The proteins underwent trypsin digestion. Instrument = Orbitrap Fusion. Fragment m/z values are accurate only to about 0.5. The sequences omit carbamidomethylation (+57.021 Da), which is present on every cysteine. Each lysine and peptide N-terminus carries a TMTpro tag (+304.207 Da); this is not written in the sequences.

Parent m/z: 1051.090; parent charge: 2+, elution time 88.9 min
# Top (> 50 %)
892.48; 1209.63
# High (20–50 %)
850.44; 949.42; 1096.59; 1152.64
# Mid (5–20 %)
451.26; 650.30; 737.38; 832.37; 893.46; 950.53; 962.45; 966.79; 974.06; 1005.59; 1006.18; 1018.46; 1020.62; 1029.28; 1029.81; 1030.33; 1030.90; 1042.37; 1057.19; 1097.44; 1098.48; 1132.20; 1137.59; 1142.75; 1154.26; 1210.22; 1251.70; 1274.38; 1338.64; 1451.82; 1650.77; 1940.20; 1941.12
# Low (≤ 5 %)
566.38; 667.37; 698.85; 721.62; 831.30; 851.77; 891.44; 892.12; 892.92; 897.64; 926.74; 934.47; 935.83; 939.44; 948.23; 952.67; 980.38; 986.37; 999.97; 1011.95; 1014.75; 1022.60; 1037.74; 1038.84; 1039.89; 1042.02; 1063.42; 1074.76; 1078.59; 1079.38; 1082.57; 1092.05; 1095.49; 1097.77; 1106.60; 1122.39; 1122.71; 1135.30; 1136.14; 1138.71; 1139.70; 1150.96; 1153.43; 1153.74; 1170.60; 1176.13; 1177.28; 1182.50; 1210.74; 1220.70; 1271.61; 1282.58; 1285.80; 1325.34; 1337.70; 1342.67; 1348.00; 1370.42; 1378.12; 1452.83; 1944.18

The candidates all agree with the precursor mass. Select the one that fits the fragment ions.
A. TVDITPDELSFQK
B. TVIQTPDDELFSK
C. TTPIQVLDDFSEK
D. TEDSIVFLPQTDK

D. Matches among the b and y ions: 4 for A, 3 for B, 4 for C and 15 for D.

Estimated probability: 99%
Annotation: y1 (451.26); y2 (566.38); y3 (667.37); y5 (892.48); y6 (1005.59); y7 (1152.64); y8 (1251.70); y10 (1451.82); b3 (650.30); b4 (737.38); b5 (850.44); b6 (949.42); b7 (1096.59); b8 (1209.63); b12 (1650.77); b5-18 (832.37); b7-18 (1078.59); b6 13C (950.53); b7 13C (1097.44); y10 13C (1452.83)